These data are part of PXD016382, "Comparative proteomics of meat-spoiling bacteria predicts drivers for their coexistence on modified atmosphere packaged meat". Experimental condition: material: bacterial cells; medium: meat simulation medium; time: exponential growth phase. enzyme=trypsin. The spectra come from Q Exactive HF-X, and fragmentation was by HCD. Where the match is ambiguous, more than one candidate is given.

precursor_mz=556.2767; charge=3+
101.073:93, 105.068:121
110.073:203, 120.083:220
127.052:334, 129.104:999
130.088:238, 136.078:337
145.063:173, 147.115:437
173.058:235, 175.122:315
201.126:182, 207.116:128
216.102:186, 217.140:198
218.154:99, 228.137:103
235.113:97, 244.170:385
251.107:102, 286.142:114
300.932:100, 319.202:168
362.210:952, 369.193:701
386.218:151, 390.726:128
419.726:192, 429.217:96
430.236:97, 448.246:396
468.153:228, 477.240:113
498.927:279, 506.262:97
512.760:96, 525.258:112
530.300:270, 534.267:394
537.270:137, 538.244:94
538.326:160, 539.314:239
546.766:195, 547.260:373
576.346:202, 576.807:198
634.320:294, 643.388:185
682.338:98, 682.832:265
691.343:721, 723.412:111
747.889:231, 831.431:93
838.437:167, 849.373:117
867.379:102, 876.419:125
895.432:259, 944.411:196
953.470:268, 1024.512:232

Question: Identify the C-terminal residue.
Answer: K, that is, lysine.

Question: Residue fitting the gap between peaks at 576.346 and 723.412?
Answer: The two peaks differ by 147.066; this matches phenylalanine (F), residue mass 147.068.

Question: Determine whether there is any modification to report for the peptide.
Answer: Yes, namely deamidation on N8.

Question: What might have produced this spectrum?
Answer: GDINDKAN(+0.98)DFKETAK - 99%

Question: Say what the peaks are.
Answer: 129.104 [y1-H2O], 362.210 [y6^2+], 691.343 [y12^2+], 147.115 [y1], 448.246 [y4], 634.320 [y11^2+], 498.927 [y13^3+], 953.470 [y8], 682.832 [y12-NH3^2+], 130.088 [y1-NH3], 173.058 [b2], 1024.512 [y9], 747.889 [y13^2+], 120.083 [immonium F], 576.346 [y5], 576.807 [y10^2+], 944.411 [b9], 419.726 [y7^2+], 201.126 [y2-NH3], 145.063 [a2], 319.202 [y3], 838.437 [y7], 537.270 [y14^3+], 286.142 [b3], 477.240 [y8^2+], 723.412 [y6], 228.137 [int. IN], 218.154 [y2], 682.338 [y12-H2O^2+], 430.236 [y4-H2O], 512.760 [y9^2+], 429.217 [int. NDKA]